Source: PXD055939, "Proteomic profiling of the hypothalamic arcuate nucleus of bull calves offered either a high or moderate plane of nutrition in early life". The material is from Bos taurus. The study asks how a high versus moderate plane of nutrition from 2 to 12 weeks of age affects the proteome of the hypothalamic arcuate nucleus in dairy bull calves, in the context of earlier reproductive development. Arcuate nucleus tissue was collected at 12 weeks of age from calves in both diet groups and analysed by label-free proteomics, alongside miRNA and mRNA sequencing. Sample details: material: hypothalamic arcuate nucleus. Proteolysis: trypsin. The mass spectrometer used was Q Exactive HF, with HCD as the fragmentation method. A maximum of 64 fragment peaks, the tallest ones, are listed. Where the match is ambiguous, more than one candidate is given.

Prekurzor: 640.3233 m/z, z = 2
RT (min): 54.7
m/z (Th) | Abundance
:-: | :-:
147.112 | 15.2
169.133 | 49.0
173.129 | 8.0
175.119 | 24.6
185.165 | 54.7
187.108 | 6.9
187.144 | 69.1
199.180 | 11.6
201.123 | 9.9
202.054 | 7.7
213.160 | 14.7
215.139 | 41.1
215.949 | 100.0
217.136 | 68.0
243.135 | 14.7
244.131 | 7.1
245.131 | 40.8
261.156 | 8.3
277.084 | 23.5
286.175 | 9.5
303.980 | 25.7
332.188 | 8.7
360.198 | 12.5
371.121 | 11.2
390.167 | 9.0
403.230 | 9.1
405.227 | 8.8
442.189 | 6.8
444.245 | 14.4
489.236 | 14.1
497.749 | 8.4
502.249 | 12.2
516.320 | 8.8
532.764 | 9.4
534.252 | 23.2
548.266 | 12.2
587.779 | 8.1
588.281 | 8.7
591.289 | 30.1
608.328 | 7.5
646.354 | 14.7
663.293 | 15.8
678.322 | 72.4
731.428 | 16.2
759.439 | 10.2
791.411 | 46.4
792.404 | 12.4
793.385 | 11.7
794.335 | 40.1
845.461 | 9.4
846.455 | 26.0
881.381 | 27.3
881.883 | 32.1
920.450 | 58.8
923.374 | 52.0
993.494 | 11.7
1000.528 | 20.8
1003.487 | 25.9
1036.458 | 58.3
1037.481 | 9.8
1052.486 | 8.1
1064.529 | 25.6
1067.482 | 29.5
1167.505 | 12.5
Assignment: LVM(+15.99)ELSGEMVR
P(correct): 99%
Modifications: oxidation on M3
Molecular formula: C53H94N14O18S2
Mass error: +0.7 ppm
Share of listed intensity explained: 30%
Backbone bonds with an ion: 7 of 10
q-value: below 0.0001
Taxon: Bos taurus
Neutral mass: 1278.632 Da
Order not shown by the fragments: L1-V2, G7-E8, M9-V10
Matched peaks: 678.322 y6 | 920.450 y8 | 185.165 a2 | 791.411 y7 | 591.289 y5 | 1067.482 y9 | 1003.487 y9-CH4SO | 175.119 y1 | 534.252 y9++ | 213.160 b2 | 489.236 b4 | 360.198 b3 | 502.249 y9-CH4SO++ | 390.167 internal-M(+15.99)EL | 405.227 y3 | 608.328 p-CH4SO++
Likely co-fragmented peptide: LMIEMDGTENK, 2+, precursor 640.80. Ions: 147.112 y1 | 245.131 b2 | 261.156 y2 | 548.266 y5 | 663.293 y6 | 794.335 y7 | 923.374 y8 | 1036.458 y9 | 1167.505 y10